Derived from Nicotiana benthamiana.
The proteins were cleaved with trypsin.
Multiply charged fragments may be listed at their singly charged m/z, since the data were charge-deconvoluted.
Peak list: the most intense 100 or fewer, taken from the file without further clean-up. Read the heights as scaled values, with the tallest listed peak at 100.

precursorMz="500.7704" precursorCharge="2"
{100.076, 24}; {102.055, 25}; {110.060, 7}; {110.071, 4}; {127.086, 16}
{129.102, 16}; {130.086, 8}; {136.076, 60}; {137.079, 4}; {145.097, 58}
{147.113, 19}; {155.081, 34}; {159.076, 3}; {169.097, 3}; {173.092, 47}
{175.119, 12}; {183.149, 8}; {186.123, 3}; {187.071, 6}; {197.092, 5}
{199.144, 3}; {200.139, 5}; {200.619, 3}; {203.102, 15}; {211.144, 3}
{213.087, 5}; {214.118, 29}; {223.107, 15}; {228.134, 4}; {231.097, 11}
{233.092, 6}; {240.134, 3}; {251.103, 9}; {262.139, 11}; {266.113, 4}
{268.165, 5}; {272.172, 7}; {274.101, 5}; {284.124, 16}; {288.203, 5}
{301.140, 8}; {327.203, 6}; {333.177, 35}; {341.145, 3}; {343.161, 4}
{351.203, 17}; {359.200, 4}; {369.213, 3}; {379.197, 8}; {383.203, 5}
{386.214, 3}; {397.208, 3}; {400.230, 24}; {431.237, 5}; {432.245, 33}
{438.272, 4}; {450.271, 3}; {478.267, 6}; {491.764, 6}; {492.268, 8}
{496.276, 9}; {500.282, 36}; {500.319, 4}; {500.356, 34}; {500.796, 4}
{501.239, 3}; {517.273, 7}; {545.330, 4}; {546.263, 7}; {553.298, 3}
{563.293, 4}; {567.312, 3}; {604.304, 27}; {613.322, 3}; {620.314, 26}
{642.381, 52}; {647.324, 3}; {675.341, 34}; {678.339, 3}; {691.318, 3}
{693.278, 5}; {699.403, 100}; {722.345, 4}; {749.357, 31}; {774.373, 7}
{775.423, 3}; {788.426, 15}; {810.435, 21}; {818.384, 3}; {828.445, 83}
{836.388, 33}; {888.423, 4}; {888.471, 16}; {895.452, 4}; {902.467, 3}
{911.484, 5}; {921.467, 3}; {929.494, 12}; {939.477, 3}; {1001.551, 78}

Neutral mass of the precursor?
First m/z − 1.00728, then × 2: 999.526 Da.

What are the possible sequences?
ATEGPIVADK (confidence 99%)

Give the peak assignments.
102.055 [imm E], 129.102 [y1-H2O], 130.086 [y1-NH3], 145.097 [a2], 147.113 [y1], 155.081 [b2-H2O], 159.076 [EG-CO internal], 173.092 [b2], 183.149 [PI-CO internal], 187.071 [EG internal], 203.102 [TE-CO internal], 211.144 [PI internal], 213.087 [TE-H2O internal], 231.097 [TE internal], 262.139 [y2], 268.165 [GPI internal], 284.124 [b3-H2O], 333.177 [y3], 341.145 [b4-H2O], 397.208 [EGPI internal], 432.245 [y4], 491.764 [p-H2O 2+], 496.276 [PIVAD internal], 545.330 [y5], 642.381 [y6], 699.403 [y7], 810.435 [y8-H2O], 828.445 [y8], 911.484 [y9-H2O], 929.494 [y9]

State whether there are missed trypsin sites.
No site was missed.

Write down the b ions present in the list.
b2.